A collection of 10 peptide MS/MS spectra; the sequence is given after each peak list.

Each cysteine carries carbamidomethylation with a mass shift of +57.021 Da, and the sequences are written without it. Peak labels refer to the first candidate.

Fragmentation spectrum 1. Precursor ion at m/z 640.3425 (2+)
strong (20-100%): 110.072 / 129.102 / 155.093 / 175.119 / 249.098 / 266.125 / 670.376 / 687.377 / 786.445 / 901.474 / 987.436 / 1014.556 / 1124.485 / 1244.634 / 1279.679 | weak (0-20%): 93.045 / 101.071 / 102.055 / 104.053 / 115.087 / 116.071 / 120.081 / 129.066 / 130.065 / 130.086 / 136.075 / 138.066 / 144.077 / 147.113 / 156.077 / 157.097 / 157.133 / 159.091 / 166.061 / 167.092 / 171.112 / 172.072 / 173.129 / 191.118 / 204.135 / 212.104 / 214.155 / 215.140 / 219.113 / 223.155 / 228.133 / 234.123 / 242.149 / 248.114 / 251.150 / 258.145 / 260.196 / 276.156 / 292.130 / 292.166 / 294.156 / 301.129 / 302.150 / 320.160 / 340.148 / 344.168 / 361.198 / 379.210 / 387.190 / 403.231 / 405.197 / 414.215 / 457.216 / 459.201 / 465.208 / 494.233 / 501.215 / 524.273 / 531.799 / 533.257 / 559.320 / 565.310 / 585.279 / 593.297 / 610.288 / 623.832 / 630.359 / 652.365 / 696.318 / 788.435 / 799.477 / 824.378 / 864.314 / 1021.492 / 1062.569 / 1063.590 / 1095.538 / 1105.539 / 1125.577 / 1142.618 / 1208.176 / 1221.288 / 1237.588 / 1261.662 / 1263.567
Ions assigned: {"y1+ +R": 175.119, "y3+ +ID": 403.231, "y5+ +GV": 559.320, "y6+ +A": 630.359, "y7+ +G": 687.377, "y8+ +V": 786.445, "y9+ +D": 901.474, "y10+ +I": 1014.556, "y11+ +Q": 1142.618, "b2+ +HQ": 266.125, "b3+ +I": 379.210, "b4+ +D": 494.233, "b5+ +V": 593.297, "y11-NH3+": 1125.577, "b2-H2O+": 248.114, "b2-NH3+": 249.098, "b3-H2O+": 361.198, "a5+": 565.310, "prec+": 1279.679, "int VGA": 228.133, "imm Q": 101.071, "imm H": 110.072}
Assignment: HQIDVGAGVIDR
Reliability: very strong, 99%
Also possible: n/a
Modifications: none

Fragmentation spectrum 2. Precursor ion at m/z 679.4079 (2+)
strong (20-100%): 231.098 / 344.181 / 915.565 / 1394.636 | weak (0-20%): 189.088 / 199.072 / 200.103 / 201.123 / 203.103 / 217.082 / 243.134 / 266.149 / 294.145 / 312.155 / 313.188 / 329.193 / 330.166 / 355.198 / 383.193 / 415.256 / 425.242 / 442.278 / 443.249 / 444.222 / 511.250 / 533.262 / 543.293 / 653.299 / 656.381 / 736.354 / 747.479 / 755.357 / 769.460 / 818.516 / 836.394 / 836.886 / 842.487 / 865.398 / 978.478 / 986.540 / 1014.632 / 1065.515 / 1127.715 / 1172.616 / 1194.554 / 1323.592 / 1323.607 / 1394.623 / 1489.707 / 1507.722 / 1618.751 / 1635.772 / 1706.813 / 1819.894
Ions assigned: {"y6+": 747.479, "y7+ +A": 818.516, "y8+ +P": 915.565, "y9+ +V": 1014.632, "y10+ +L": 1127.715, "b2+ +TE": 231.098, "b3+ +L": 344.181, "b4+ +V": 443.249, "b4-H2O+": 425.242, "a2+": 203.103, "a4+": 415.256, "int EL": 243.134, "int PAFQ": 444.222, "int PAFQV": 543.293}
Assignment: TELVPAFQVLLK
Reliability: strong, 90%
Also possible: n/a
Modifications: none

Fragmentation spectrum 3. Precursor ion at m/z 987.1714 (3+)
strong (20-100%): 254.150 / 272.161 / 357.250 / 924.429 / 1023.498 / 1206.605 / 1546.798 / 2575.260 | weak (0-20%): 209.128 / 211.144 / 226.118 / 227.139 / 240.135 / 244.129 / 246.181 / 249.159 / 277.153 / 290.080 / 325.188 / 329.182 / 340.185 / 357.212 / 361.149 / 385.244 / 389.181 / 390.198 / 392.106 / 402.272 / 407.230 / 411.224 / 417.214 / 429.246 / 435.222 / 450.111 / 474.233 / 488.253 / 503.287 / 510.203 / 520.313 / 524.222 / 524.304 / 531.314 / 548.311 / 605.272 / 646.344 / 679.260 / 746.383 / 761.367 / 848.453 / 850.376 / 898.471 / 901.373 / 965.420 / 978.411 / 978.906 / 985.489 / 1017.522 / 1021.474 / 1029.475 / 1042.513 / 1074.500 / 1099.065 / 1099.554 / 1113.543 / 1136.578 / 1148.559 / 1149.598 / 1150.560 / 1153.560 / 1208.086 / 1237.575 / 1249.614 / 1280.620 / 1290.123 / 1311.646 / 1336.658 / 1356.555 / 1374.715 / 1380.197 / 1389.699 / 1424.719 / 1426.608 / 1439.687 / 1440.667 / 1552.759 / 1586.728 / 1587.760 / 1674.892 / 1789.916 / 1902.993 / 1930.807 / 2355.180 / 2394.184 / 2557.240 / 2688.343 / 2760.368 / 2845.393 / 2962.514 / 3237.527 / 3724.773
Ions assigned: {"y2+ +VK": 246.181, "y4+ +GV": 402.272, "y5+ +E": 531.314, "y6+ +D": 646.344, "y7+ +D": 761.367, "y8+ +Y": 924.429, "y9+ +V": 1023.498, "y10+ +I": 1136.578, "y12+ +EA": 1336.658, "y14+ +PI": 1546.798, "y15+ +K": 1674.892, "y16+ +D": 1789.916, "y17+ +L": 1902.993, "y18++ +M": 1017.522, "y19++ +Y": 1099.065, "y21+ +GT": 2355.180, "y22++ +G": 1206.605, "y23+ +Y": 2575.260, "y24+ +I": 2688.343, "y25++ +A": 1380.197, "b3+ +LSA": 272.161, "b4+ +I": 385.244, "b5+ +Y": 548.311, "y22-H2O+": 2394.184, "y23-H2O+": 2557.240, "b3-H2O+": 254.150, "a4+": 357.250, "a5+": 520.313, "int PI": 211.144, "int DK": 244.129, "int IY-CO": 249.159, "int IY": 277.153, "int PIE": 340.185, "int LDK": 357.212, "int PIEA": 411.224, "int SAIY": 435.222, "int MLDK": 488.253, "int PIEAI": 524.304}
Assignment: LSAIYGGTYMLDKPIEAIVYDDEGVVK
Reliability: very strong, 99%
Also possible: n/a
Modifications: none

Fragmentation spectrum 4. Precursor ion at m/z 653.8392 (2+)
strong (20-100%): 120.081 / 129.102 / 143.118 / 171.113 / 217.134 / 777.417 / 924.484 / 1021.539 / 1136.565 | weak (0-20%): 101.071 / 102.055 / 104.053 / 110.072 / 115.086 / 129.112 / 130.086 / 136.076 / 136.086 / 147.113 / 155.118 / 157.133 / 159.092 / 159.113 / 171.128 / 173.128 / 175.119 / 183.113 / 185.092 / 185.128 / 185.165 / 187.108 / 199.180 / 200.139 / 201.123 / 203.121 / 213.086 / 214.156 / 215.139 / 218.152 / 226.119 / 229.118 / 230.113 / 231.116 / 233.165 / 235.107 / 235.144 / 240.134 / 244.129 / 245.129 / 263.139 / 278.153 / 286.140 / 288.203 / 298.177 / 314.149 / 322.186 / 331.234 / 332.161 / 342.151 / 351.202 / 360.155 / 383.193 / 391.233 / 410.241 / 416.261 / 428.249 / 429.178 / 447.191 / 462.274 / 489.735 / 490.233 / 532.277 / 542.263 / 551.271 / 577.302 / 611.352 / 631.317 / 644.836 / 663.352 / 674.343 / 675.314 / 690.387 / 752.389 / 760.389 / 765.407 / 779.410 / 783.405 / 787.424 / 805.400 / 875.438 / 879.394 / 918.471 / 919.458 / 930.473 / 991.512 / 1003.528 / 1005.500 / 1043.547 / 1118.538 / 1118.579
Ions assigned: {"y1+ +K": 147.113, "y2+ +A": 218.152, "y3+ +L": 331.234, "y4+ +M": 462.274, "y5+ +D": 577.302, "y6+ +L": 690.387, "y7+ +S": 777.417, "y8+ +F": 924.484, "y9+ +P": 1021.539, "y10+ +D": 1136.565, "b2+ +GI": 171.113, "b3+ +D": 286.140, "b4+ +P": 383.193, "y1-H2O+": 129.102, "y1-NH3+": 130.086, "y2-H2O+": 200.139, "y2-NH3+": 201.123, "y7-NH3+": 760.389, "y9-H2O+": 1003.528, "a2+": 143.118, "prec-H2O++": 644.836, "int LA-CO": 157.133, "int DP-CO": 185.092, "int LA": 185.128, "int DP": 213.086, "int PF-CO": 217.134, "int ID": 229.118, "int FS": 235.107, "int PF": 245.129, "int PFS-H2O": 314.149, "int PFS": 332.161, "int DPF": 360.155, "int DPFS": 447.191, "imm M": 104.053, "imm F": 120.081}
Assignment: GIDPFSLDMLAK
Reliability: very strong, 99%
Also possible: n/a
Modifications: none

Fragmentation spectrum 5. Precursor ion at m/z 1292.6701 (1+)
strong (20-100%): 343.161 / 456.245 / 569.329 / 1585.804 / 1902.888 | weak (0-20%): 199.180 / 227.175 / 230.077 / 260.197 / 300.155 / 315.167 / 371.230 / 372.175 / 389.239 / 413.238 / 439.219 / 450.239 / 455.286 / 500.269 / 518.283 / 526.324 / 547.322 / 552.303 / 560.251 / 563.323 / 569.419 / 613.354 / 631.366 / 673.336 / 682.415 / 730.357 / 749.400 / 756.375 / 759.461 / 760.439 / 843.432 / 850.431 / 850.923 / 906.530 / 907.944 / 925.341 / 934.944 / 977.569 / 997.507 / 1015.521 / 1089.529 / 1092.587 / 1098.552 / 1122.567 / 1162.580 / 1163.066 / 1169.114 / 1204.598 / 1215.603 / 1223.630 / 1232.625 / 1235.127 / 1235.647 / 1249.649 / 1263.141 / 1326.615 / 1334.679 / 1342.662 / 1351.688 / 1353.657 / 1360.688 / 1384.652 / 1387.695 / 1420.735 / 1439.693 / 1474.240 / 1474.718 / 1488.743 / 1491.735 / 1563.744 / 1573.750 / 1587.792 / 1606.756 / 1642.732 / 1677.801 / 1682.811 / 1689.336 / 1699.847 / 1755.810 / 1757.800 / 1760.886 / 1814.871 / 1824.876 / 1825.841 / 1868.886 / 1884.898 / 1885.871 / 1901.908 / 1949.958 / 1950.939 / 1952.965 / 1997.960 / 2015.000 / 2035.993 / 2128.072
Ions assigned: {"y4+": 450.239, "y5+ +L": 563.323, "y6+ +W": 749.400, "y9+ +PEF": 1122.567, "y10+ +I": 1235.647, "b6+": 730.357, "b7+ +L": 843.432, "b9+ +TA": 1015.521, "b9-H2O+": 997.507}
Assignment: GIPEFWLTAMK
Reliability: strong, 90%
Also possible: n/a
Modifications: none

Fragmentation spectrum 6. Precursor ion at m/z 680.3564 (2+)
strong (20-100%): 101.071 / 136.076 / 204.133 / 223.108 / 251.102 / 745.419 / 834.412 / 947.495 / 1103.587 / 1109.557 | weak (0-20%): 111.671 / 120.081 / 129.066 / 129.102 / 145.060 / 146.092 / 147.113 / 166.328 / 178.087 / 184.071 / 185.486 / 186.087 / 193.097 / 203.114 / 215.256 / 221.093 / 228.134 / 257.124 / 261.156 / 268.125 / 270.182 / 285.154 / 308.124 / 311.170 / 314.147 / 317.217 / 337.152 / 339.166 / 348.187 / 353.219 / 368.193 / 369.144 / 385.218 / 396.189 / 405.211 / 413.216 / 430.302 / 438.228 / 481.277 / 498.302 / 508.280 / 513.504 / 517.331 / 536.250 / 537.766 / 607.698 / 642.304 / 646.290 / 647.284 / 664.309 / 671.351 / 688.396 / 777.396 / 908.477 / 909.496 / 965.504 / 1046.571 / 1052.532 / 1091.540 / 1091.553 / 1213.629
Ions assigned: {"y1+ +K": 147.113, "y2+ +N": 261.156, "y3+ +S": 348.187, "y4+ +G": 405.211, "y5+ +M": 536.250, "y6+ +Q": 664.309, "y7+ +L": 777.396, "y8+ +G": 834.412, "y9+ +I": 947.495, "y10+ +V": 1046.571, "y11+ +G": 1103.587, "b2+ +AG": 129.066, "b3+ +Q": 257.124, "b4+ +G": 314.147, "b5+ +V": 413.216, "y1-H2O+": 129.102, "y6-H2O+": 646.290, "y6-NH3+": 647.284, "y12-H2O+": 1213.629, "b5-NH3+": 396.189, "a2+": 101.071, "a5+": 385.218, "prec-H2O++": 671.351, "int GS": 145.060, "int GQ": 186.087, "int GVI": 270.182, "int QGV": 285.154}
Assignment: AGQGVIGLQMGSNK
Reliability: very strong, 99%
Also possible: n/a
Modifications: none

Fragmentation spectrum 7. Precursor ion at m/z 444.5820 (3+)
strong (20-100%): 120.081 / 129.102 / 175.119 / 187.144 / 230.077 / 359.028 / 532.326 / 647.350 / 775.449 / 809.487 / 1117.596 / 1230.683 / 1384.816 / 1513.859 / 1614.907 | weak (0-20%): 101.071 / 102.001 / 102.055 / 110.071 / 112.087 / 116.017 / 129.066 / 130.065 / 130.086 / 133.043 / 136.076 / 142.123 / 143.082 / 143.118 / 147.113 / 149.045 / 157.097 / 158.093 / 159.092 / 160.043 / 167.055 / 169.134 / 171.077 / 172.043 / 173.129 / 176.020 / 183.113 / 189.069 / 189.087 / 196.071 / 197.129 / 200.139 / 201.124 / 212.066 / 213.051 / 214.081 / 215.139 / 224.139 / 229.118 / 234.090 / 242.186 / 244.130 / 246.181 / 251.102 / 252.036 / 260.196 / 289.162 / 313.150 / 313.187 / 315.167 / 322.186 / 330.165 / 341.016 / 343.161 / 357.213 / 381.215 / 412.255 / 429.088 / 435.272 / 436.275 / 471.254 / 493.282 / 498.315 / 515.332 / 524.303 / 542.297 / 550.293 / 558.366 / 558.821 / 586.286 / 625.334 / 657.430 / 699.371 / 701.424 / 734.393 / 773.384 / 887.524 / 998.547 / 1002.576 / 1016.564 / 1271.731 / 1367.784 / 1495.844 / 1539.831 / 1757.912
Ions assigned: {"y1+ +R": 175.119, "y2+ +F": 322.186, "y3+ +L": 435.272, "y4+ +P": 532.326, "y5+ +D": 647.350, "y6+ +K": 775.449, "y8+ +NI": 1002.576, "y9+ +D": 1117.596, "y10+ +L": 1230.683, "b2+ +TL": 215.139, "b3+ +D": 330.165, "y1-NH3+": 158.093, "y8-NH3++": 493.282, "y9-H2O++": 550.293, "b2-H2O+": 197.129, "a2+": 187.144, "int LDN": 343.161, "int IKD": 357.213, "int DNIK": 471.254, "imm R-NH3": 112.087, "imm F": 120.081}
Assignment: TLDNIKDPLFR
Reliability: very strong, 99%
Also possible: n/a
Modifications: none

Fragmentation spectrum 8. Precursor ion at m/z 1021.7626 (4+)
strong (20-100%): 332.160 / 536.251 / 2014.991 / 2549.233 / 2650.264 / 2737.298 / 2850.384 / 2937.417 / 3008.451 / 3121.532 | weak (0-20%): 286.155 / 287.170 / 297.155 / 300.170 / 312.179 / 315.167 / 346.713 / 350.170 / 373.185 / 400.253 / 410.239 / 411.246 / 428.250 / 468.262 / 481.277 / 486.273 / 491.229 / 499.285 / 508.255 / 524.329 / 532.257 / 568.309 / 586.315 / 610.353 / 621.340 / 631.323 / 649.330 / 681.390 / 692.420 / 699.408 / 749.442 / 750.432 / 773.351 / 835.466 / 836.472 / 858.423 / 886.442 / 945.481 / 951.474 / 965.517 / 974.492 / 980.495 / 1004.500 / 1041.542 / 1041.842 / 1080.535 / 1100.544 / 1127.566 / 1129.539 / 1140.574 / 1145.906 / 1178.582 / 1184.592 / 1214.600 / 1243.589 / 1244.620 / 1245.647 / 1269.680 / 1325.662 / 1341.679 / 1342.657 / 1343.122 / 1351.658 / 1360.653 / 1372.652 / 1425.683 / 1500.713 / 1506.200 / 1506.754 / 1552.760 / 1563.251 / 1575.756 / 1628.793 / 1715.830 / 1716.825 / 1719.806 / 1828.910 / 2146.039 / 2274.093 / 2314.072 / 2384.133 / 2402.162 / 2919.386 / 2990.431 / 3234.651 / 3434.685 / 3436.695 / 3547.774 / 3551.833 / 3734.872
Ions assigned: {"y2+ +HR": 312.179, "y3+ +V": 411.246, "y4+ +I": 524.329, "y6+ +PA": 692.420, "y6++": 346.713, "y7+ +G": 749.442, "y8+ +S": 836.472, "y9+ +E": 965.517, "y10+ +D": 1080.535, "y11+ +Y": 1243.589, "y12+ +E": 1372.652, "y13+ +Q": 1500.713, "y14+ +K": 1628.793, "y15+ +S": 1715.830, "y15++": 858.423, "y16+ +I": 1828.910, "y17+ +W": 2014.991, "y18+ +M": 2146.039, "y19+ +Q": 2274.093, "y20+ +Q": 2402.162, "y21+ +F": 2549.233, "y22+ +T": 2650.264, "y23+ +S": 2737.298, "y24+ +L": 2850.384, "y24++": 1425.683, "y25+ +S": 2937.417, "y26+ +A": 3008.451, "y27+ +L": 3121.532, "y28+ +I": 3234.651, "y31+++ +GGS": 1145.906, "y33+ +WI": 3734.872, "b3+ +YSV": 350.170, "b4+ +W": 536.251, "b5+ +I": 649.330, "y10-NH3++": 532.257, "y20-H2O+": 2384.133, "y23-NH3++": 1360.653, "y25-H2O+": 2919.386, "y26-H2O+": 2990.431, "y27-NH3++": 1552.760, "b3-H2O+": 332.160, "b5-H2O+": 631.323, "b9-H2O+": 945.481, "a4+": 508.255, "a5+": 621.340, "int VW": 286.155, "int WI": 300.170, "int IGGS": 315.167, "int SVW": 373.185, "int SVWI": 486.273, "y15+ isotope": 1716.825}
Assignment: YSVWIGGSILASLSTFQQMWISKQEYDESGPAIVHR
Reliability: very strong, 99%
Also possible: n/a
Modifications: none

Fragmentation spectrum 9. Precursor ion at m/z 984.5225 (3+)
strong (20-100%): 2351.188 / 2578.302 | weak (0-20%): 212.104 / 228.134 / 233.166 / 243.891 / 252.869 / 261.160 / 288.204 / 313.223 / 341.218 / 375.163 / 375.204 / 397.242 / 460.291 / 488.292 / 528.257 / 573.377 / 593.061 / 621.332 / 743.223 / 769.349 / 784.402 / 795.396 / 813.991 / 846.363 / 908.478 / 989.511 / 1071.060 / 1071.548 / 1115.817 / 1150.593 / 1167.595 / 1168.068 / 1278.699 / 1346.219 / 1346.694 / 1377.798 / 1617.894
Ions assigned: {"y2+ +LR": 288.204, "y5+ +FGE": 621.332, "y7+ +SS": 795.396, "y8+ +L": 908.478, "y10+ +EL": 1150.593, "y11+ +K": 1278.699, "y12+ +V": 1377.798, "y20+": 2351.188, "y23+ +GGL": 2578.302, "y24++ +I": 1346.219, "b2+ +IF": 261.160, "b5+ +IGG": 488.292, "y20-NH3++": 1167.595, "a2+": 233.166, "a5+": 460.291, "int PN": 212.104, "int LN": 228.134, "int IGGL": 341.218, "int PNY": 375.163, "int FIGG": 375.204}
Assignment: IFIGGLPNYLNEDQVKELLSSFGELR
Reliability: strong, 90%
Also possible: n/a
Modifications: none

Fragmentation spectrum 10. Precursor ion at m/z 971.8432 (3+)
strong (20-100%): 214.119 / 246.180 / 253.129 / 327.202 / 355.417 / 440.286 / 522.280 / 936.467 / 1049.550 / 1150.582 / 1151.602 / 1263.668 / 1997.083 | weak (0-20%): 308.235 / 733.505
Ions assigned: {"y2+ +VK": 246.180, "y8+": 936.467, "y9+ +I": 1049.550, "y11+ +LT": 1263.668, "b2+ +NV": 214.119, "b3+ +L": 327.202, "b4+ +I": 440.286}
Assignment: NVLIYDLGGGTFDVSVLTIEDGIFEVK
Reliability: strong, 90%
Also possible: n/a
Modifications: none

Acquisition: The sample was obtained from Nematostella vectensis. The study compares proteomes, especially toxin abundances, across life stages of the sea anemone Nematostella vectensis. Unfertilized eggs (4 replicates) were re-run separately from other stages to avoid carry-over of abundant adult toxins, and one adult female sample was re-run for comparability with the earlier dataset. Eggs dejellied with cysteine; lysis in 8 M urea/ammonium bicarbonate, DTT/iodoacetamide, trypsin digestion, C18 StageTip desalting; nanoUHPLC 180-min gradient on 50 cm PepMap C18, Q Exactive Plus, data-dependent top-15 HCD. Digested with trypsin. The software merged each recognised isotope cluster into one peak at charge 1.